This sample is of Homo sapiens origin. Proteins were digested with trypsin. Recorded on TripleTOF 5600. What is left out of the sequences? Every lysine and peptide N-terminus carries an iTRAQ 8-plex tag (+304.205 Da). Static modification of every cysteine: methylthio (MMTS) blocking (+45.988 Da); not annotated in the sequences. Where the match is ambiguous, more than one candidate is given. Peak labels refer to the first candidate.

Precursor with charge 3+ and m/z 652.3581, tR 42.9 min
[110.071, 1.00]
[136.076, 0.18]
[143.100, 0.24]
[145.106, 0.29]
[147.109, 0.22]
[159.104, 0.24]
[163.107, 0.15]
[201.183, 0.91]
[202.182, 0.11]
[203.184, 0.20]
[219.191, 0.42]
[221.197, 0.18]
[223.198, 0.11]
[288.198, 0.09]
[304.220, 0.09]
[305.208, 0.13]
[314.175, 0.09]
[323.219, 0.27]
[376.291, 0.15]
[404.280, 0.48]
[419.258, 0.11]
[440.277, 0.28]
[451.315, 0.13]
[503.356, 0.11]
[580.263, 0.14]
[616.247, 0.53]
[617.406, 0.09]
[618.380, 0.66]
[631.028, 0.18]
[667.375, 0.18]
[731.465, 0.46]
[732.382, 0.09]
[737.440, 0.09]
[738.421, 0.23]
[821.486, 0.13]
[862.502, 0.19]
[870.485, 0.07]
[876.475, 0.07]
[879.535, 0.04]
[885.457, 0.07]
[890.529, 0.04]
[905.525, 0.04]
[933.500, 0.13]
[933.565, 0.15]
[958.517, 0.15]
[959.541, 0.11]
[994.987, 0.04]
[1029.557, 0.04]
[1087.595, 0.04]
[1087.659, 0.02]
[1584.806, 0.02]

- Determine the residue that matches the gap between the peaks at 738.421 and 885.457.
  Gap 147.036: methionine (M) with oxidation, residue mass 147.035.

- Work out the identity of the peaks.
  Imm-H at 110.071; b3 at 618.380; b1 at 404.280; b4 at 731.465; y4 at 738.421; b5 at 862.502; precursor-CH4SO(3+) at 631.028; a1 at 376.291; b2 at 503.356; y5 at 885.457

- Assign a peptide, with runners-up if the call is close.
  VVDLMAHM(ox)ASKE
Certainty: very strong

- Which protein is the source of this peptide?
  Glyceraldehyde-3-phosphate dehydrogenase (GAPDH, P04406), residues 324 to 335.

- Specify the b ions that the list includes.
  b1, b2, b3, b4 and b5.

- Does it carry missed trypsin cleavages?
  1 missed, following K11.